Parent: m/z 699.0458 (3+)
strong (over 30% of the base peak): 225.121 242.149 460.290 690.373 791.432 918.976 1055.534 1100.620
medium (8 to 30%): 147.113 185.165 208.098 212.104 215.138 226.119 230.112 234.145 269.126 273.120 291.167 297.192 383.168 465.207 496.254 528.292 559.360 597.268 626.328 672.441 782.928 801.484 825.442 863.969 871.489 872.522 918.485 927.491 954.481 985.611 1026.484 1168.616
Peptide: LQQGSPGNNVDIAELVANKK [99%]
Modified residues: none
Calculated mass: 2094.1069 Da
Precursor error: +4.1 ppm
Explained intensity: 68%
Backbone bonds with an ion: 10 of 19
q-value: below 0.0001
From protein: Peroxiredoxin-5 (TRIADDRAFT_49711, B3RLY4)
Location: 14-33
Residues the ladder does not order: L1-Q2, Q3-S5, P6-V10, A17-K19
Annotated peaks:
m/z 147.113: y1
m/z 460.290: y4
m/z 559.360: y5
m/z 672.441: y6
m/z 801.484: y7
m/z 872.522: y8
m/z 985.611: y9
m/z 1100.620: y10
m/z 791.432: y15^2
m/z 927.491: y18^2
m/z 242.149: b2
m/z 782.928: y15-NH3^2
m/z 918.485: y18-H2O^2
m/z 918.976: y18-NH3^2
m/z 225.121: b2-NH3
m/z 496.254: b5-H2O
m/z 269.126: int PGN
m/z 273.120: int QGS
m/z 383.168: int PGNN
m/z 597.268: int PGNNVD

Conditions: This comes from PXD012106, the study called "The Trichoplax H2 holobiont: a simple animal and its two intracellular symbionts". Material from Trichoplax sp. H2 was analysed. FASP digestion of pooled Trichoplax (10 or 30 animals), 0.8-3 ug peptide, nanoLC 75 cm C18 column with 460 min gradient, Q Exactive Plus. Experimental condition: material: whole animals. Proteolysis was carried out with trypsin. Which fragmentation method? HCD.